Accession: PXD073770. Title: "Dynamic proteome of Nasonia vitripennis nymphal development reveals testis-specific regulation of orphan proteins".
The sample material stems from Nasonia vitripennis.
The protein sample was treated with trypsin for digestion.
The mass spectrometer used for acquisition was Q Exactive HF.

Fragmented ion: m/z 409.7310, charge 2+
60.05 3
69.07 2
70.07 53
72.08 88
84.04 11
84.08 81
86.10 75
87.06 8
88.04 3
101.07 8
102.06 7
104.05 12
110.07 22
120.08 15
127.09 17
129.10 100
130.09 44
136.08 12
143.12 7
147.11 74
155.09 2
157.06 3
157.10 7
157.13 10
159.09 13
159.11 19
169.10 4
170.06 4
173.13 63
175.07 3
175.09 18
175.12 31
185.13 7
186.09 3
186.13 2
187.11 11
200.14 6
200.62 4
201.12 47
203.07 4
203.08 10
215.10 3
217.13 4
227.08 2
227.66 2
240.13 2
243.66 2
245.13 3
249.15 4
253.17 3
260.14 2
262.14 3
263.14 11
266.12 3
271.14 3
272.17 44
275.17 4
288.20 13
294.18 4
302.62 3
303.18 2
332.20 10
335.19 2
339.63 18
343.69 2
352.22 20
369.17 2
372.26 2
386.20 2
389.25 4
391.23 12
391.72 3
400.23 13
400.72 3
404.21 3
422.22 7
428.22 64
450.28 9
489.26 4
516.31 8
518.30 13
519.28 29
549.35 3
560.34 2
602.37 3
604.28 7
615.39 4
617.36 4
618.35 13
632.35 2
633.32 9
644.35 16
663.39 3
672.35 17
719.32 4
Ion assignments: 147.11 = y1, 335.19 = y3, 422.22 = y4, 519.28 = y5, 260.14 = y5(2+), 618.35 = y6, 201.12 = b2, 672.35 = b7, 129.10 = y1-18, 130.09 = y1-17, 404.21 = y4-18, 60.05 = a1, 173.13 = a2, 400.72 = prec-18(2+), 70.07 = imm. P, 72.08 = imm. V, 84.08 = imm. K-17, 86.10 = imm. L/I
Ranked matches:
1. SIVPSTSK: 85%
Monoisotopic mass: 817.4545 Da
Error: -8.6 ppm
Matched intensity: 52%
Bonds covered: 5 of 7
Observed mass: 817.447 Da